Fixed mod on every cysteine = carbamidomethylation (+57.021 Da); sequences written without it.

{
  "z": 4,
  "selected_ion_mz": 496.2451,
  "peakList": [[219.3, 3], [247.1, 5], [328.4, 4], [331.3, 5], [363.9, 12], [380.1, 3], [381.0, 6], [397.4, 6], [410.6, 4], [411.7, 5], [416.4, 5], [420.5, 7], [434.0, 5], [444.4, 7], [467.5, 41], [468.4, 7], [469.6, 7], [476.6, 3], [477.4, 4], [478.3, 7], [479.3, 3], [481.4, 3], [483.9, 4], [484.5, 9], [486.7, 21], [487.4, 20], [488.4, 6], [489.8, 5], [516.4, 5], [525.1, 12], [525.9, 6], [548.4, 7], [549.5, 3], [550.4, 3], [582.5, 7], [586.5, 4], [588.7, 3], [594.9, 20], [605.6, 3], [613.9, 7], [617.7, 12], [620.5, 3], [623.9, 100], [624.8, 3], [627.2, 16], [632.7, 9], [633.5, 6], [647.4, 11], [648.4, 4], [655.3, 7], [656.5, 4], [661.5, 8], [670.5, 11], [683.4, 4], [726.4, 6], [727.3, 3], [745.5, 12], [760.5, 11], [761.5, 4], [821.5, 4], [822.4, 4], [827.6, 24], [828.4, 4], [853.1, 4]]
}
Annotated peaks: 683.4 y5, 632.7 y10++, 827.6 y13++, 594.9 y14+++, 623.9 y15+++, 467.5 y7++ or b8++, 525.1 y8++ or b9++
Best candidate: LSKPEYTDDLHYEIMK 0.99
Theoretical neutral mass: 1980.9503 Da; Share of listed intensity explained: 37%; Cleavages seen: 5 of 15; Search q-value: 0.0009; Observed mass: 1980.951 Da; Residues the ladder does not order: P4-Y6, T7-H11, Y12-K16

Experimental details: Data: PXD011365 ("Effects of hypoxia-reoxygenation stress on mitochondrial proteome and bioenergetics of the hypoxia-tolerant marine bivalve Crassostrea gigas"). Organism of origin: Magallana gigas. Recorded for this sample: material: gill mitochondria; extract: phosphoprotein-enriched mitochondrial proteins. Peptides were produced with trypsin as the protease. Fragment tolerance: 0.5 m/z.